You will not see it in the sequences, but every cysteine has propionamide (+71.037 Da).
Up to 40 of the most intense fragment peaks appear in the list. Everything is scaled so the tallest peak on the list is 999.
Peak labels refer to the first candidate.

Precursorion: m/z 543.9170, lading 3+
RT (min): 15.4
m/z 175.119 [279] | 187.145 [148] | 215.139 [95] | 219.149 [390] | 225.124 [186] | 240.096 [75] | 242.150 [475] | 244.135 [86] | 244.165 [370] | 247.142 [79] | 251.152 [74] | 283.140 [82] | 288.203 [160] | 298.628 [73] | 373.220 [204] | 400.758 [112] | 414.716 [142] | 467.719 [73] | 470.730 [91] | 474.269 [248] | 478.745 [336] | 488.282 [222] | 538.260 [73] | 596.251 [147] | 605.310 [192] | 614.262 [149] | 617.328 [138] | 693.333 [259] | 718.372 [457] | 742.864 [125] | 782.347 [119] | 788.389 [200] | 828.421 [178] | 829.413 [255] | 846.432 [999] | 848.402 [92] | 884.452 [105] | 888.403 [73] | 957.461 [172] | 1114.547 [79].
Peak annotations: 175.119 (y1); 373.220 (y3); 474.269 (y4); 605.310 (y5); 848.402 (y7); 251.152 (b2); 614.262 (b5); 782.347 (b7); 596.251 (b5-H2O); 298.628 (b5-H2O²⁺); 283.140 (internal PAN)
Leading candidate: HLM(ox)ESPANEMTPTR
How sure: 99%
Modifications: oxidation on M3
Chemical formula: C66H108N20O24S2
Error: +0.3 ppm
Explained intensity: 21%
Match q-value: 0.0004
Taxon: Mus musculus
Measured neutral mass: 1628.729 Da
Order taken from the database: H1-L2, M3-S5, P6-A7, N8-E9, P12-T13

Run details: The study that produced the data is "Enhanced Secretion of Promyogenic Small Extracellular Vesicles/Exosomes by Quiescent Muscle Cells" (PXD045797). Origin (species): Mus musculus. Sample conditions: strain: C2C12A2 myoblast subclone; material: small extracellular vesicles (exosomes) from culture supernatant; extract: ultracentrifugation exosome pellet, SDS-PAGE in-gel trypsin digest. Protease used: trypsin. These are HCD spectra acquired on Orbitrap Exploris 240.